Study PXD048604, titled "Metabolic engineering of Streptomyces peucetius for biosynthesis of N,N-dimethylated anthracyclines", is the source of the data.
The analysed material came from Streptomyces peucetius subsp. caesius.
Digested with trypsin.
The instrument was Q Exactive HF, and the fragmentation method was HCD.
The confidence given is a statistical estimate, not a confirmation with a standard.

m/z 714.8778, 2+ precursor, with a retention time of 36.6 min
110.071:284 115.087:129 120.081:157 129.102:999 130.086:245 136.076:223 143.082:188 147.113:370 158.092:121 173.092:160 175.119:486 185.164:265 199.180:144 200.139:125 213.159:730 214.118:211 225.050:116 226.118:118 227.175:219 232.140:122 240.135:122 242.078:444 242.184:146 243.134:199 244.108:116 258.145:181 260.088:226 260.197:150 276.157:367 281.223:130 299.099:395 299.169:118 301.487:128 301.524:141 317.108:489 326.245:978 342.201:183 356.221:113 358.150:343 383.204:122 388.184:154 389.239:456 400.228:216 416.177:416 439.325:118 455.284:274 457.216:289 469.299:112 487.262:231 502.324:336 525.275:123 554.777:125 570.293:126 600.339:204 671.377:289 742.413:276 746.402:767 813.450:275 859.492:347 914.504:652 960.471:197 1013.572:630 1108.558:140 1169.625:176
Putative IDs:
  [Carbamidomethyl]-DSGVVTAAALSPQR 0.70
  none of these 0.30
Fragment assignments: y1-NH3 at 158.09 | y1 at 175.12 | int(AAA) at 214.12 | b2-H2O at 242.08 | b2 at 260.09 | b3-H2O at 299.10 | b3 at 317.11 | y3-NH3 at 383.20 | a4 at 388.18 | y3 at 400.23 | b4 at 416.18 | y4 at 487.26 | y5 at 600.34 | y6 at 671.38 | y7 at 742.41 | y8 at 813.45 | y9 at 914.50 | y10 at 1013.57 | b12-H2O at 1108.56